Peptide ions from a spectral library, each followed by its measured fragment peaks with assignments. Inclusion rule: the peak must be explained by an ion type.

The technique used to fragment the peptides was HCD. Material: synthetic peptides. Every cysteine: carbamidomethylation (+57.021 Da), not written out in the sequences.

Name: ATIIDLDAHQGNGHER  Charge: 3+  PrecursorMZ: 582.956
145.097=83 <a2>
155.081=14 <b2-H2O>
173.092=121 <b2>
175.119=15 <y1>
187.144=36 <internal-TI-CO>
199.180=74 <internal-II-CO>
215.139=30 <internal-TI>
227.175=40 <internal-II>
268.165=250 <b3-H2O>
286.176=79 <b3>
342.203=17 <internal-IID>
371.265=22 <a4>
399.260=28 <b4>
467.713=23 <y8^2+>
487.898=14 <y13^3+>
488.232=24 <y13^3+ isotope>
503.234=90 <y9^2+>
514.289=16 <b5>
525.594=146 <y14^3+>
525.928=155 <y14^3+ isotope>
559.275=33 <y15^3+>
559.611=41 <y15^3+ isotope>
560.747=91 <y10^2+>
617.289=160 <y11^2+>
665.798=17 <y12-H2O^2+>
666.292=28 <y12-NH3^2+>
669.305=40 <y6>
674.802=816 <y12^2+>
722.833=48 <y13-NH3^2+>
731.345=1000 <y13^2+>
779.376=21 <y14-NH3^2+>
787.886=503 <y14^2+>
797.365=34 <y7>
838.409=30 <y15^2+>
934.425=19 <y8>
1005.459=12 <y9>
ID confidence: confident, 99%

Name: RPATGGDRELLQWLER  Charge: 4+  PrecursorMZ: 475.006
159.092=154 <imm. W>
175.119=29 <y1>
209.126=31 <y3^2+>
242.151=15 <internal-LQ>
254.162=15 <b2>
293.653=53 <y4-NH3^2+>
302.166=69 <y4^2+>
304.161=164 <y2>
325.198=18 <b3>
351.852=14 <b10^3+>
357.190=57 <y5-H2O^2+>
366.195=40 <y5^2+>
389.548=26 <b11^3+>
417.246=326 <y3>
426.246=13 <b4>
432.234=34 <b12^3+>
470.508=14 <precursor-H2O^4+>
470.734=124 <b9^2+>
494.260=20 <b13^3+>
518.271=30 <b10-H2O^2+>
527.276=806 <b10^2+>
574.813=21 <b11-H2O^2+>
583.818=1000 <b11^2+>
603.325=574 <y4>
638.836=11 <b12-H2O^2+>
639.339=12 <b12-NH3^2+>
647.847=652 <b12^2+>
714.357=115 <y5-NH3>
727.875=27 <y12-NH3^2+>
731.383=92 <y5>
736.388=22 <y12^2+>
740.887=113 <b13^2+>
ID confidence: confident, 99%